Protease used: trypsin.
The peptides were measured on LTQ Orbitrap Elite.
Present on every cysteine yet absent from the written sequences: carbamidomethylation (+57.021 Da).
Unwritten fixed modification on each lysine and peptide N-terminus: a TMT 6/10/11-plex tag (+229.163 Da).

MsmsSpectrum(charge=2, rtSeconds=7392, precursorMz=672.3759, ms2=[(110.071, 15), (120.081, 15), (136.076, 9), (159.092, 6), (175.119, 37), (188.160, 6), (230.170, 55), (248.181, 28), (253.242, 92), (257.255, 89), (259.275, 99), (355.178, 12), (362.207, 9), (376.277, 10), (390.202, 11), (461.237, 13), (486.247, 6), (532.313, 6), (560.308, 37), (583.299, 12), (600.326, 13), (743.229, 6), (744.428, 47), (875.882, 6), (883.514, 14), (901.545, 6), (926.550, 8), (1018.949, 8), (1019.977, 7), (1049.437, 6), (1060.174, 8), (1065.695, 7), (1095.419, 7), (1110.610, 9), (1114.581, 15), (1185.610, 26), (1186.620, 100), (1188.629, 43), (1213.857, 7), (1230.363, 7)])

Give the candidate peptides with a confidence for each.
CAVIAPWAAR
Estimated confidence: near certain

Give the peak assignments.
230.170 [tag ion]; 744.428 [b5]; 560.308 [b3]; 175.119 [y1]; 883.514 [y8]; 600.326 [y5]; 461.237 [b2]; 355.178 [internal-APW]; 583.299 [y5-NH3]; 390.202 [b1]; 362.207 [a1]; 159.092 [immonium W]; 486.247 [y4-NH3]; 532.313 [a3]

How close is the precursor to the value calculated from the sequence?
The theoretical value, m/z 672.3764, yields a relative error of -0.8 ppm.